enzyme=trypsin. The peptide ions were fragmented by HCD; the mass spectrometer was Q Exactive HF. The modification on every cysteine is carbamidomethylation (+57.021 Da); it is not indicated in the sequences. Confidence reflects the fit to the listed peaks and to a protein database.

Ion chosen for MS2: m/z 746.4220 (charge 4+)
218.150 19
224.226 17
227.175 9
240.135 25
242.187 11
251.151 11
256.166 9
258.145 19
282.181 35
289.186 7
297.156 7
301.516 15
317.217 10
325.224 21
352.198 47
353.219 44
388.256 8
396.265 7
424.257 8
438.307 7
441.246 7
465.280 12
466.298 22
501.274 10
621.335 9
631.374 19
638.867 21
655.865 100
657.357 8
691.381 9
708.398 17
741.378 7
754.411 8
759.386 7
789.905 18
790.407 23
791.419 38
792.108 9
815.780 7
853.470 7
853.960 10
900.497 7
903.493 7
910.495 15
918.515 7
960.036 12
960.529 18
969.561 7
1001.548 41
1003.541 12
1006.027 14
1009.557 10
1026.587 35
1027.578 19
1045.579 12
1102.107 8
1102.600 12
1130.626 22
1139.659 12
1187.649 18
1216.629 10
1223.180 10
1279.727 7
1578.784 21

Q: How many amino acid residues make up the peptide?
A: Peptide length = 30 residues.

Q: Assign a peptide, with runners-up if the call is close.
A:
- SVAPALALGNAVVLKPHQNTPICGGSLVAK	99%

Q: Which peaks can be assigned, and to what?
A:
- 353.219: int APAL
- 1001.548: y10
- 791.419: y8
- 282.181: int PAL
- 240.135: b3-H2O
- 790.407: y15++ 13C
- 1130.626: y22++
- 1578.784: y15
- 258.145: b3
- 631.374: y7
- 218.150: y2
- 789.905: y15++
- 910.495: y17++
- 1102.600: y11
- 960.036: y18++
- 1216.629: y12
- 1009.557: y19++
- 317.217: y3
- 501.274: y10++
- 853.960: y16++
- 256.166: int ALA
- 1102.107: y21++
- 741.378: y14++
- 438.307: int VLKP
Probable second peptide in the scan: TLHLGPEELLVAAK (2+, m/z 745.94): y3 289.186, b3 352.198, y4 388.256, b4 465.280, y9 969.561, y10 1026.587, y11 1139.659